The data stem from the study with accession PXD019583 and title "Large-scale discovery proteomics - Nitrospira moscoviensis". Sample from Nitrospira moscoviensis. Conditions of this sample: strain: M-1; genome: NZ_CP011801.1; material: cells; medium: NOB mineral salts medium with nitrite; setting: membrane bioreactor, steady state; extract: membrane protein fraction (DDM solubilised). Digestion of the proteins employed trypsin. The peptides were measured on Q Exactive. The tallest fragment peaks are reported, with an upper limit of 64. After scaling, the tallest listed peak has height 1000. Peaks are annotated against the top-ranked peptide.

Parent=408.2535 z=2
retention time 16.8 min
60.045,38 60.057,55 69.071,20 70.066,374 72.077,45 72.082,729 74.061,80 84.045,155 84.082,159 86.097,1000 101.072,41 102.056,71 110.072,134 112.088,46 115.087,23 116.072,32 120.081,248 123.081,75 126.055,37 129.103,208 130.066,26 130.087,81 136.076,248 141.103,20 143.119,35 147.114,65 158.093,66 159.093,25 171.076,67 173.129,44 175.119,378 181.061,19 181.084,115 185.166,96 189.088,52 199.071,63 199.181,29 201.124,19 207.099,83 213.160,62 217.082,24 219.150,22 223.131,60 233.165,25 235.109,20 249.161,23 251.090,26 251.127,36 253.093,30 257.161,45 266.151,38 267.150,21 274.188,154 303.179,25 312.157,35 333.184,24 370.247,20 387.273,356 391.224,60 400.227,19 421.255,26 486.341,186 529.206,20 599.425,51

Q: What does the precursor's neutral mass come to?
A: Subtract 1.00728 from the m/z and multiply the result by 2: 814.492 Da.

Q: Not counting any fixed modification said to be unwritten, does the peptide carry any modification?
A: No, none.

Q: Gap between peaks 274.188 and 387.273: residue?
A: The gap is 113.085, which matches leucine or isoleucine (L/I), residue mass 113.084.

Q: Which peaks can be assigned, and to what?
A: y1 175.12, y2 274.19, y3 387.27, y4 486.34, y5 599.43, b2 217.08, y1-NH3 158.09, y2-NH3 257.16, y3-NH3 370.25, b2-H2O 199.07, b3-H2O 312.16, a1 102.06, a2 189.09, int. SL-CO 173.13, int. LV-CO 185.17, int. SL 201.12, int. LV 213.16, immonium S 60.05, immonium V 72.08, immonium E-H2O 84.05, immonium L/I 86.10, immonium R-NH3 112.09

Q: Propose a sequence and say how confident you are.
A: ESLVLVR 0.99

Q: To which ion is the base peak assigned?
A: mz=86.097; ion=immonium L/I; description=the immonium ion of leucine or isoleucine